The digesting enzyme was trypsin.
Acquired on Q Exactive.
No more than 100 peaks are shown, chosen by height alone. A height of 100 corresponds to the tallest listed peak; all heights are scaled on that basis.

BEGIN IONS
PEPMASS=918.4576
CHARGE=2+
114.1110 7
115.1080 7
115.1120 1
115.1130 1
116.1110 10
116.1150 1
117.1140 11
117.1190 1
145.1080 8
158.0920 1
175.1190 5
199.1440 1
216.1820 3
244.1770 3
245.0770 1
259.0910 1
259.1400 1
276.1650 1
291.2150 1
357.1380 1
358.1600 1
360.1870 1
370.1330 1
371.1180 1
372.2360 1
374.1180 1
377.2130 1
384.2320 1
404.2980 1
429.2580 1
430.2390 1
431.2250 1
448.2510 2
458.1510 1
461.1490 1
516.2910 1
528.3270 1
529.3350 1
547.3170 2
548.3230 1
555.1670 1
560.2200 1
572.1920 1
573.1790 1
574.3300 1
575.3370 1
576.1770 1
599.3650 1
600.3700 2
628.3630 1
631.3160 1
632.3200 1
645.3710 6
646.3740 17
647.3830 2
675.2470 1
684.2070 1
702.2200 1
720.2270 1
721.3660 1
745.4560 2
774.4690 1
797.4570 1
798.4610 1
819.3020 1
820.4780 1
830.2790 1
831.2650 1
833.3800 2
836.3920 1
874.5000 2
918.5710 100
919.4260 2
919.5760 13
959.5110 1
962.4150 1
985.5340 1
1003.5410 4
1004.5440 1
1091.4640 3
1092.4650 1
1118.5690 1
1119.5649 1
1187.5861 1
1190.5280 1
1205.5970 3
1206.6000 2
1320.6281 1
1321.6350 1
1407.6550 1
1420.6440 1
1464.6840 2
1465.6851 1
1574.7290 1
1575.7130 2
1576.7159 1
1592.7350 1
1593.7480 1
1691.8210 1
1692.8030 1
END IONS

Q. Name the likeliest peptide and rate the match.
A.
1. (+144.10)-VQGSDSDEEVVVATTR (prob. 99%)

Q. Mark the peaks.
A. 117.11 is tag reporter; 116.11 is tag reporter; 145.11 is intact tag; 115.11 is tag reporter; 114.11 is tag reporter; 175.12 is y1; 1003.54 is y9; 1205.60 is y11; 244.18 is b1; 216.18 is a1; 1091.46 is b9; 745.46 is y7; 1464.68 is y14; 833.38 is b7; 1206.60 is y11 isotope; 448.25 is y4; 547.32 is y5; 1575.71 is y15-NH3; 874.50 is y8; 631.32 is b5; 1465.69 is y14 isotope; 1092.47 is b9 isotope; 259.14 is y2-NH3; 962.42 is b8; 1004.54 is y9 isotope; 372.24 is b2; 1576.72 is y15-NH3 isotope; 377.21 is y3; 158.09 is y1-NH3; 276.17 is y2; 429.26 is b3; 358.16 is internal-EEV; 1407.66 is y13; 1190.53 is b10; 1592.74 is y15; 548.32 is y5 isotope; 259.09 is internal-EE; 985.53 is y9-H2O; 1320.63 is y12; 360.19 is y3-NH3; 1118.57 is y10; 431.23 is y4-NH3; 632.32 is b5 isotope; 374.12 is internal-DEE; 1119.56 is y10 isotope; 116.12 is tag reporter; 1574.73 is y15-H2O; 199.14 is internal-VV; 1321.64 is y12 isotope; 115.11 is tag reporter; 117.12 is tag reporter; 461.15 is internal-SDEE; 245.08 is internal-DE; 1187.59 is y11-H2O; 430.24 is y4-H2O; 1593.75 is y15 isotope; 115.11 is tag reporter; 516.29 is b4